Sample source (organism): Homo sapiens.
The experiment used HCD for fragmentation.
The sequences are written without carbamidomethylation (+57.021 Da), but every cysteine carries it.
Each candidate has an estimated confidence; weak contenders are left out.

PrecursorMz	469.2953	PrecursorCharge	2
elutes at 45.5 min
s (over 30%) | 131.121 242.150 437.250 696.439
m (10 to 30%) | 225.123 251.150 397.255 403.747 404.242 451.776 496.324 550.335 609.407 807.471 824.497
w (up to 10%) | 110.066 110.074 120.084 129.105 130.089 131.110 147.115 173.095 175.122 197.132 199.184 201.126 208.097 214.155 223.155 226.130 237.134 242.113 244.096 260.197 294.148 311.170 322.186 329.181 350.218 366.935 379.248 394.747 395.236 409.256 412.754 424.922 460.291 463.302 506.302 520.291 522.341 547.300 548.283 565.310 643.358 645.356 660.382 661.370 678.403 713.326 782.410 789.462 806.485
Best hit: LQSLVHIK (confidence 99%)
PTMs: none
Measured neutral mass: 936.576 Da
Fragment matches: 214.155 (a2), 223.155 (int. HI-CO), 225.123 (b2-NH3), 237.134 (int. VH), 242.150 (b2), 251.150 (int. HI), 260.197 (y2), 311.170 (b3-H2O), 329.181 (b3), 350.218 (int. LVH), 379.248 (y3-H2O), 397.255 (y3), 403.747 (y7-H2O^2+), 404.242 (y7-NH3^2+), 412.754 (y7^2+), 437.250 (int. SLVH), 460.291 (parent-H2O^2+), 463.302 (int. LVHI), 496.324 (y4), 609.407 (y5), 660.382 (b6-H2O), 661.370 (b6-NH3), 696.439 (y6), 806.485 (y7-H2O), 807.471 (y7-NH3), 824.497 (y7)